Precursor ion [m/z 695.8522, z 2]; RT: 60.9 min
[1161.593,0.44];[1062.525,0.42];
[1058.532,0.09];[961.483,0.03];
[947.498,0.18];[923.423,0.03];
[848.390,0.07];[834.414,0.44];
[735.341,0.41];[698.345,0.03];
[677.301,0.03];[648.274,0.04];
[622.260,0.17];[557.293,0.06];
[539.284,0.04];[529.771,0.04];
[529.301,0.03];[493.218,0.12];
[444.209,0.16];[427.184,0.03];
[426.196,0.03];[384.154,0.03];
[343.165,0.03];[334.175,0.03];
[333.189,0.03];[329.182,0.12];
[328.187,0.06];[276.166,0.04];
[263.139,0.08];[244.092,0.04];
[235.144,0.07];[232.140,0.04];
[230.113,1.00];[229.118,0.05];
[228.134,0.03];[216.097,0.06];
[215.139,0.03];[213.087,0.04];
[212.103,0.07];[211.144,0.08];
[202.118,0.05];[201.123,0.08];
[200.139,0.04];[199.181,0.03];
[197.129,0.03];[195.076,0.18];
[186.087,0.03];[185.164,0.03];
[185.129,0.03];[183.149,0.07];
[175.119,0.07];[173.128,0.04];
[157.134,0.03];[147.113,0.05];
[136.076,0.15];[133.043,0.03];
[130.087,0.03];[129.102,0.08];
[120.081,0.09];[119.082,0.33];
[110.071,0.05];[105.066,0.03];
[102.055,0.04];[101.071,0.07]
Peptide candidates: {"TQVDIVLEC(+57.02)TGR": "secure"}
Calculated mass: 1389.6922 Da
Cleavages seen: 10 of 11
Protein match: Glyceraldehyde-3-phosphate dehydrogenase 1 (GAP1, P53429)
Observed mass: 1389.690 Da
Fragment annotation: 175.119 [y1+]; 232.140 [y2+]; 333.189 [y3+]; 493.218 [y4+]; 622.260 [y5+]; 735.341 [y6+]; 834.414 [y7+]; 947.498 [y8+]; 1062.525 [y9+]; 1161.593 [y10+]; 230.113 [b2+]; 329.182 [b3+]; 444.209 [b4+]; 557.293 [b5+]; 212.103 [b2-H2O+]; 213.087 [b2-NH3+]; 426.196 [b4-H2O+]; 427.184 [b4-NH3+]; 539.284 [b5-H2O+]; 202.118 [a2+]; 529.301 [a5+]; 200.139 [int. QV-CO]; 201.123 [int. DI-CO]; 228.134 [int. QV]; 229.118 [int. DI]; 328.187 [int. VDI]; 101.071 [immonium Q]; 102.055 [immonium E]; 133.043 [immonium C(cam)]
Further peaks fit a co-eluting peptide: VYAPLISPC(+57.02)DTR, 2+, precursor 696.35. Ions: 263.139 [b2+]; 276.166 [y2+]; 334.175 [b3+]; 648.274 [y5+]; 848.390 [y7+]; 961.483 [y8+]; 1058.532 [y9+]

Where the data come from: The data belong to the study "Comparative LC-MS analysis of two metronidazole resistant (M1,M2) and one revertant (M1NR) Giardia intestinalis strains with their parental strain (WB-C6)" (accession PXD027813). The sample material stems from Giardia lamblia ATCC 50803. Sample details: material: trophozoite cells; medium: TYI-S-33; strain: WB-C6; genotype: parental, metronidazole sensitive. Enzyme used for proteolysis: trypsin. Precursors were fragmented using HCD; instrument: Q Exactive Plus.